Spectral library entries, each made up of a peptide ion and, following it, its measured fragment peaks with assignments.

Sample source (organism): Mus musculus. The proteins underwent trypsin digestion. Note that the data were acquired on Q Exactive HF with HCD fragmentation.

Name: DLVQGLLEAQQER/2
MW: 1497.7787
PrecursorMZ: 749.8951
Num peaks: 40
110.072 103
120.081 170
129.066 57
129.103 280
130.087 116
136.076 115
141.102 58
147.113 90
158.093 80 y1-NH3+
171.113 70 GL internal
175.119 539 y1+
183.113 80
183.149 61
186.088 61 QG internal
201.124 999 a2+
225.099 77
228.135 139 VQ internal
229.119 656 b2+
243.134 83 LE internal
270.109 57
272.172 239
282.145 79
285.156 82 VQG internal
299.172 146 QGL internal
303.311 78
328.114 86
328.187 94 b3+
334.176 71
395.230 55
415.195 61 y3-NH3+
432.220 56 y3+
560.278 113 y4+
631.317 464 y5+
760.360 387 y6+
873.444 448 y7+
902.492 138
986.529 128 y8+
1043.550 606 y9+
1154.585 162 y10-NH3+
1171.607 238 y10+
ID confidence: 90%

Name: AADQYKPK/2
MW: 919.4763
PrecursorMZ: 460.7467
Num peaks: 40
115.087 709 a2+
116.071 91
129.103 999 y1-H2O+
130.087 130 y1-NH3+
133.061 215
136.076 99 imm Y
141.066 101
143.082 443 b2+
147.113 196 y1+
159.076 55 AD-CO internal
161.092 47
187.072 85 AD internal
189.087 40
226.082 66
226.155 279 y2-H2O+
227.066 99
244.093 626 DQ internal
244.166 857 y2+
258.109 129 b3+
264.135 75 QY-CO internal
274.119 60
275.135 61
292.129 47 QY internal
292.166 341 YK internal
315.130 97 ADQ internal
323.681 66 y5-NH3++
325.187 42
362.135 55
372.261 183 y3+
389.708 45 y6++
402.214 82
407.156 147 DQY internal
471.293 72
478.194 44 ADQY internal
535.325 227 y4+
645.373 48
646.356 155 y5-NH3+
663.384 122 y5+
778.411 237 y6+
849.448 49 y7+
ID confidence: 99%

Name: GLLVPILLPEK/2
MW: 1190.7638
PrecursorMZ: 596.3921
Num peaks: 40
110.072 37
120.081 87
129.103 106 y1-H2O+
130.087 71 y1-NH3+
136.076 59
143.118 515 a2+
147.113 153 y1+
155.082 26
171.113 420 b2+
175.119 33
183.149 438 PI-CO internal
185.165 156
199.108 99 PE-CO internal
199.181 36 LL-CO internal
211.144 568 PI internal
211.181 31
225.160 36
227.103 184 PE internal
227.176 46 LL internal
239.176 243
245.113 24
258.145 73 y2-H2O+
276.156 63 y2+
284.197 681 b3+
310.213 25 LVP internal
324.228 897 PIL internal
355.198 74 y3-H2O+
355.270 31
373.208 999 y3+
405.260 42 y7++
409.318 145
423.297 35 LLVP internal
437.313 193 PILL internal
486.293 185 y4+
508.387 26
536.381 29
599.377 144 y5+
712.462 43 y6+
809.514 460 y7+
908.582 31 y8+
ID confidence: 99%

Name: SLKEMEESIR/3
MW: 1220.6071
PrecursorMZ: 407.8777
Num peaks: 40
110.072 259
116.071 59
120.081 119
126.055 55
128.107 60
129.103 698
130.050 62
130.086 72
136.076 75
143.118 63
147.113 89
156.113 55
158.093 133 y1-NH3+
159.092 52
170.060 51
173.129 999 a2+
175.119 594 y1+
189.087 80
195.113 78
197.129 80
201.124 131 b2+
215.139 79
240.135 99
271.177 106 y2-NH3+
288.203 174 y2+
313.187 98
375.235 470 y3+
440.253 75 b4-H2O+
458.261 145 b4+
486.268 148 y4-H2O+
504.278 465 y4+
547.298 53
597.300 63
598.336 111
615.311 113 y5-H2O+
633.321 150 y5+
677.401 75
764.362 167 y6+
875.393 111 y7-H2O+
893.404 133 y7+
ID confidence: 99%